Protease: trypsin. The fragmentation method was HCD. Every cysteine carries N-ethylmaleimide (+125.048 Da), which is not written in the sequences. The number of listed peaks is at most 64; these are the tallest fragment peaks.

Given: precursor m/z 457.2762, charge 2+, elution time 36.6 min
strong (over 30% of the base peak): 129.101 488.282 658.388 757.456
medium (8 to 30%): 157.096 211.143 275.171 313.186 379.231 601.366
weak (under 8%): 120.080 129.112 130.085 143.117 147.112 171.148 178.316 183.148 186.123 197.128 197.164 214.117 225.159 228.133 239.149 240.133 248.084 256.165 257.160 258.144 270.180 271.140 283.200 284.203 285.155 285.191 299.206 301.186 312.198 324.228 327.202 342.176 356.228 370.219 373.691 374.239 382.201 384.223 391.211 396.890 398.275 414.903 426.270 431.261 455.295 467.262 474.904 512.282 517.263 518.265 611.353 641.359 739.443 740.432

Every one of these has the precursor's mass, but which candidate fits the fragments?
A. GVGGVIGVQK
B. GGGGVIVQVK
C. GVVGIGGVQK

C
For the b and y ions, the match counts are 9 for A, 2 for B and 14 for C.

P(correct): 99%
Interpreted peaks: {"y1": 147.112, "y2": 275.171, "y3": 374.239, "y4": 431.261, "y5": 488.282, "y6": 601.366, "y6(2+)": 301.186, "y7": 658.388, "y8": 757.456, "y8(2+)": 379.231, "b2": 157.096, "b3": 256.165, "b4": 313.186, "b5": 426.270, "y1-NH3": 130.085, "y2-H2O": 257.160, "y2-NH3": 258.144, "y3-H2O": 356.228, "y7-NH3": 641.359, "y8-NH3": 740.432, "a2": 129.101, "a4": 285.191, "a5": 398.275, "GGV internal": 214.117, "VQ internal": 228.133, "VGI internal": 270.180, "GVQ internal": 285.155, "VGIG internal": 327.202, "GGVQ internal": 342.176}